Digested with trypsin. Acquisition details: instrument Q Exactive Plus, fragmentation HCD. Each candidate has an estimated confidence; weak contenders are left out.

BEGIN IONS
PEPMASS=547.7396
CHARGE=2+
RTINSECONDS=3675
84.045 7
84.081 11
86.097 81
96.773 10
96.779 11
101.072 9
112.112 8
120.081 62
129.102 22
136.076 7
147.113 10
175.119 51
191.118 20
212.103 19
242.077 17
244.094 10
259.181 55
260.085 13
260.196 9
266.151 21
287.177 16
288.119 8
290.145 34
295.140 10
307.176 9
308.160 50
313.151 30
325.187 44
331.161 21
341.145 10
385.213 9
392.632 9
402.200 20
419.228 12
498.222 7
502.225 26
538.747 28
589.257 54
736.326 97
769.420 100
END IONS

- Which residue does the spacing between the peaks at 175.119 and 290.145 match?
  gap=115.026; residue=aspartate (D); residue mass=115.027

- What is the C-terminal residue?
  Arginine (R).

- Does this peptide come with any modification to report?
  No, none to report.

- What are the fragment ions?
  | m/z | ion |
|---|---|
| 175.119 | y1 |
| 290.145 | y2 |
| 502.225 | y4 |
| 589.257 | y5 |
| 736.326 | y6 |
| 260.085 | b3 |
| 242.077 | b3-18 |
| 341.145 | b4-18 |
| 120.081 | Imm-F |

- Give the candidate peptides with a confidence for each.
  GDSVFSPDDR - 0.99

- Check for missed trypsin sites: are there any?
  There are none.